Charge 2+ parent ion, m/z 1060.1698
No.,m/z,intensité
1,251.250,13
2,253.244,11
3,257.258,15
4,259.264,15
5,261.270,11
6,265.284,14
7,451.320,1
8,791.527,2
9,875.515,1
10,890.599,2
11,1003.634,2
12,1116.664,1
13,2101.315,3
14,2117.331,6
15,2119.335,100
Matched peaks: 451.320 y1+, 791.527 y4+, 875.515 b5+, 890.599 y5+, 1003.634 y12++, 1116.664 b7+, 2119.335 prec+
Best match: [Acetyl]-ATLK[TMTpro]DQLIVNLLK[TMTpro]
Probability correct: 70%
Next best: [Acetyl]-ATIK[TMTpro]DQLIVNLLK[TMTpro] (20%)
These differ only by I and L, which have the same mass.

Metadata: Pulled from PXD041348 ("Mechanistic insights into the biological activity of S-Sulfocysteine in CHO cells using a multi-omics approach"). Sample source (organism): Cricetulus griseus. The sample: run type: fraction series; strain: CHO-K1 GS; material: cells; extract: tryptic peptides, high pH reversed-phase fraction; fraction: fraction 4. The enzyme used for digestion was trypsin. The peptides were measured on timsTOF Pro.